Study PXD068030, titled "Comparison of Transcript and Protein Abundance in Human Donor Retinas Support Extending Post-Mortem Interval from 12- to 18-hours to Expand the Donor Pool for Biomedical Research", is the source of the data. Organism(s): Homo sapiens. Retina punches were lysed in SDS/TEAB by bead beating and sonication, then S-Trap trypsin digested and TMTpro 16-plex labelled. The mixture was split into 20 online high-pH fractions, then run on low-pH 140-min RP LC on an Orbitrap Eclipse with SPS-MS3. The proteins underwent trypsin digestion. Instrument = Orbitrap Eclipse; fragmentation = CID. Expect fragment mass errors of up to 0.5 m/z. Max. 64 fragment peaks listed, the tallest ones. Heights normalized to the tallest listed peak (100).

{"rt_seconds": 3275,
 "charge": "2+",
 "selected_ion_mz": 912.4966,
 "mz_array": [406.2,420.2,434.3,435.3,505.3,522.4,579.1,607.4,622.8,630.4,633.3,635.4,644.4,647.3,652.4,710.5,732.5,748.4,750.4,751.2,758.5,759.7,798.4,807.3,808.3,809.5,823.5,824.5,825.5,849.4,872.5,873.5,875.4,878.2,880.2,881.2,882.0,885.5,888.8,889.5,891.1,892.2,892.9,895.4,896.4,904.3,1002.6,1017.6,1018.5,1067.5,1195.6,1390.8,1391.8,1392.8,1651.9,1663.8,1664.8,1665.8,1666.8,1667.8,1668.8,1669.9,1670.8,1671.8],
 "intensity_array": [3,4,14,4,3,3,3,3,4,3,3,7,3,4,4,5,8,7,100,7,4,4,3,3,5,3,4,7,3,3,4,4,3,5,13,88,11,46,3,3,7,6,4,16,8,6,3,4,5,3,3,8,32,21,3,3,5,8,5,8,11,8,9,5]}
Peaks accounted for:
710.5 → y6
823.5 → y7
647.3 → y11^2
1390.8 → y12
434.3 → b1
630.4 → b3
758.5 → b4
872.5 → b5
406.2 → a1
435.3 → b1 13C
Leading candidate: (+304.21)-EPVQNEISATYIR - very likely, 90%
PTMs: a TMTpro tag on the N-terminus
Calculated mass: 1822.9750 Da
Error: +2.0 ppm
Bonds covered: 7 of 12
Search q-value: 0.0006
Organism: Homo sapiens
Observed mass: 1822.979 Da
Stretches of unproven order: S8-R13